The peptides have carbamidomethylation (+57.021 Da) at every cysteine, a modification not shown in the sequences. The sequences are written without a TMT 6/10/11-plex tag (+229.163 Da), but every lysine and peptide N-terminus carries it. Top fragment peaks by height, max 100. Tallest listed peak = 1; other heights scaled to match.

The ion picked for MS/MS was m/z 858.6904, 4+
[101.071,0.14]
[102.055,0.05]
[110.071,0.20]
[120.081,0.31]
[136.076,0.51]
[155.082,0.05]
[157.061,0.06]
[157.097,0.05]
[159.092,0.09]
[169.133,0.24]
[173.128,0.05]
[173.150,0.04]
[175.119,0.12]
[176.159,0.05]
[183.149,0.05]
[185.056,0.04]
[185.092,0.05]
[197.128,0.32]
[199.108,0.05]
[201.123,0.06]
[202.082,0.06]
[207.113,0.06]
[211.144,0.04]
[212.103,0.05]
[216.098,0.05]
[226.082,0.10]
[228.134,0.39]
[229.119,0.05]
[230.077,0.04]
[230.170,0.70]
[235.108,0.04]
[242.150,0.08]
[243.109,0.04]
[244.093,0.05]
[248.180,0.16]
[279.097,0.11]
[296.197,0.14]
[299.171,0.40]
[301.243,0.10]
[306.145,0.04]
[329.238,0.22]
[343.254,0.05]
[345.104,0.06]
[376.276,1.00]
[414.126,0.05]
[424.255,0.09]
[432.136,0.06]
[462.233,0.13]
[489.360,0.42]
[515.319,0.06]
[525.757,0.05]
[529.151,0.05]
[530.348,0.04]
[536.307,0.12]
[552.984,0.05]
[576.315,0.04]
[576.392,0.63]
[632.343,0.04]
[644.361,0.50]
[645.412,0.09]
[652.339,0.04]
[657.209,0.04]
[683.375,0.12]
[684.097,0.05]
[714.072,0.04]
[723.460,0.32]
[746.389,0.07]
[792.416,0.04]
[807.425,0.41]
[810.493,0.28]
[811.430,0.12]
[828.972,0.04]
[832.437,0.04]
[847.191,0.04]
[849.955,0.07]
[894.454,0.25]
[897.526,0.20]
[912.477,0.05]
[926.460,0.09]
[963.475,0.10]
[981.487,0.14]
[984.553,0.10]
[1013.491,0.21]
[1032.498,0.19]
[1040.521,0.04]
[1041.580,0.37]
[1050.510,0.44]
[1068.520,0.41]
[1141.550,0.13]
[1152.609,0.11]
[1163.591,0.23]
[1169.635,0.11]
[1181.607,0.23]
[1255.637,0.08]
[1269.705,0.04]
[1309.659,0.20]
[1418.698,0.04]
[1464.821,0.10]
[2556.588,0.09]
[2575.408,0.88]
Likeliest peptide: VWEYSSSIQNSDNDLPVVQGSSSFSLK, confident
Formula: C146[13C]8H237N35[15N]2O51
Mass error: +0.8 ppm
Backbone bonds with an ion: 19 of 26
Observed mass: 3430.732 Da
Order not fixed by the main ion series: N10-L15, P16-V18
Annotation: 101.07 is imm Q, 102.06 is imm E, 120.08 is imm F, 136.08 is imm Y, 159.09 is imm W, 169.13 is int(PV-CO), 173.13 is int(SI-CO), 183.15 is int(LP-CO), 197.13 is int(PV), 201.12 is int(SI), 202.08 is int(NS), 207.11 is int(SF-CO), 211.14 is int(LP), 228.13 is int(VQ), 229.12 is int(DL), 230.08 is int(DN), 230.17 is tag ion, 235.11 is int(SF), 242.15 is int(IQ), 243.11 is int(QN), 296.20 is int(PVV), 301.24 is a1, 329.24 is b1, 345.10 is int(DND), 376.28 is y1, 424.26 is int(PVVQ), 432.14 is int(SDND), 489.36 is y2, 515.32 is b2, 576.32 is y9-H2O(2+), 576.39 is y3, 644.36 is b3, 723.46 is y4, 807.43 is b4, 810.49 is y5, 894.45 is b5, 897.53 is y6, 963.48 is b6-H2O, 981.49 is b6, 984.55 is y7, 1040.52 is a7, 1041.58 is y8, 1050.51 is b7-H2O, 1068.52 is b7, 1152.61 is y9-NH3, 1163.59 is b8-H2O, 1169.64 is y9, 1181.61 is b8, 1309.66 is b9, 1464.82 is y12

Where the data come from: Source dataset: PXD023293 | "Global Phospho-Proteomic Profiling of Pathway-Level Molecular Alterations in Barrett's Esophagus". Organism(s): Homo sapiens. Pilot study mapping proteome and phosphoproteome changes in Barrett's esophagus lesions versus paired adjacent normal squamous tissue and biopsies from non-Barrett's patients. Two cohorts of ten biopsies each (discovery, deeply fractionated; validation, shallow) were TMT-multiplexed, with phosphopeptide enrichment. Sample details: material: esophageal biopsy; multiplexed: Barrett's esophagus, paired adjacent normal and non-Barrett's control biopsies. The peptides result from digestion with trypsin. The mass spectrometer was Q Exactive HF-X. These are deconvoluted peaks, so an ion of higher charge, the precursor included, can appear at its 1+ m/z.